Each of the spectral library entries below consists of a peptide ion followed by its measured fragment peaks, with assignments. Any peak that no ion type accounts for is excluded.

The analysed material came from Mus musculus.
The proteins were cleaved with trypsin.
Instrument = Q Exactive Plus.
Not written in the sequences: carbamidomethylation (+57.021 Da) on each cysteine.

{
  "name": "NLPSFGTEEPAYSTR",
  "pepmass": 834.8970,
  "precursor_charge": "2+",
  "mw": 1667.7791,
  "mass_to_charge": [120.08,136.08,157.10,167.08,175.12,185.09,200.14,228.13,325.18,363.20,694.35,712.32,721.33,823.39,952.43,1053.48,1093.49,1110.51,1257.57,1344.61,1441.68],
  "ab": [19,8,15,18,16,32,92,31,8,10,100,16,41,54,32,16,11,96,44,41,66],
  "ann": ["imm. F","imm. Y","int(PS-CO)","int(PS-H2O)","y1","int(PS)","a2","b2","b3","y3","y6","y13-H2O++","y13++","y7","y8","y9","y10-NH3","y10","y11","y12","y13"]
}
How sure: very strong

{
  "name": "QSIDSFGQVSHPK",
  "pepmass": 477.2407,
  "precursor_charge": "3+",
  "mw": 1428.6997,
  "mass_to_charge": [101.07,110.07,120.08,129.10,130.09,147.11,173.13,186.09,198.09,199.07,201.12,203.07,216.10,225.10,226.16,229.12,244.17,306.16,311.17,324.17,339.19,339.68,381.22,426.20,450.24,468.26,513.23,531.24,567.32,678.36,695.38,735.38,752.41],
  "ab": [14,30,100,19,9,15,12,9,9,5,6,5,5,8,7,5,39,4,5,9,4,5,7,8,4,25,23,4,29,8,7,11,30],
  "ann": ["a1","imm. H","imm. F","y1-H2O","y1-NH3","y1","int(SI-CO)","int(GQ)","b2-H2O","b2-NH3","int(SI)","int(DS)","b2","int(SH)","y2-H2O","int(ID)","y2","int(VSH-H2O)","b3-H2O","int(VSH)","y6-H2O++","y6-NH3++","y3","b4-H2O","y8++","y4","b5-H2O","b5","y5","y6-NH3","y6","y7-NH3","y7"]
}
How sure: very strong

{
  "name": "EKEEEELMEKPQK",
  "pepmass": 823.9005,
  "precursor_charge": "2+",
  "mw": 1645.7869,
  "mass_to_charge": [129.10,147.11,226.12,240.13,241.08,258.14,259.09,275.17,354.21,369.18,372.18,372.22,387.19,388.13,482.31,498.22,500.32,503.21,516.23,517.18,627.26,629.36,645.27,686.32,695.33,756.30,759.38,760.40,774.31,814.89,869.39,873.49,887.40,1000.43,1002.53,1018.44,1129.48,1131.57,1147.48,1242.60,1257.57,1260.61,1275.57,1371.64,1389.65],
  "ab": [72,8,29,76,8,25,8,6,10,25,6,100,25,7,5,14,40,6,7,6,7,21,5,6,10,8,14,40,7,52,10,27,10,7,25,9,7,29,10,6,7,29,13,8,34],
  "ann": ["y1-H2O","y1","int(PQ)","b2-H2O","int(EE-H2O)","b2","int(EE)","y2","y3-H2O","b3-H2O","int(EEL)","y3","b3","int(EEE)","y4-H2O","b4-H2O","y4","int(EELM)","b4","int(EEEE)","b5-H2O","y5","b5","y11-H2O++","y11++","b6-H2O","y12++","y6","b6","precursor-H2O++","b7-H2O","y7","b7","b8-H2O","y8","b8","b9-H2O","y9","b9","y10-H2O","b10-H2O","y10","b10","y11-H2O","y11"]
}
How sure: very strong

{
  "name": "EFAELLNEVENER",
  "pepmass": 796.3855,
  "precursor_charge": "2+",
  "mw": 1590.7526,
  "mass_to_charge": [120.08,175.12,199.18,201.09,227.18,243.13,249.12,259.11,277.12,314.17,330.14,348.15,418.21,459.18,477.20,547.25,646.31,775.36,889.40,985.45,1002.49,1115.57,1244.61,1315.66],
  "ab": [75,37,10,81,10,13,52,12,16,17,20,16,20,16,12,16,44,18,100,11,85,62,20,14],
  "ann": ["imm. F","y1","int(LL-CO)","int(AE)","int(LL)","int(EL)","a2","b2-H2O","b2","int(AEL)","b3-H2O","b3","y3","b4-H2O","b4","y4","y5","y6","y7","y8-NH3","y8","y9","y10","y11"]
}
How sure: very strong

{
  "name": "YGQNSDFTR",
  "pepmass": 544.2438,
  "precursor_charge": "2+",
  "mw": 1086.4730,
  "mass_to_charge": [84.04,101.07,112.09,120.08,136.08,158.09,175.12,186.09,193.10,202.08,221.09,243.11,259.14,276.17,349.15,423.23,425.20,454.20,538.26,607.28,625.29,721.33,722.31,739.34,849.38,850.37,867.39,907.39,924.42],
  "ab": [12,27,1,3,100,2,15,6,7,2,11,2,3,9,5,24,12,2,10,2,22,2,7,35,2,6,7,10,28],
  "ann": ["imm. Q-NH3","imm. Q","imm. R-NH3","imm. F","imm. Y","y1-NH3","y1","int(GQ)","a2","int(NS)","b2","int(QN)","y2-NH3","y2","b3","y3","y7-H2O++","y8-NH3++","y4","y5-H2O","y5","y6-H2O","y6-NH3","y6","y7-H2O","y7-NH3","y7","y8-NH3","y8"]
}
How sure: very strong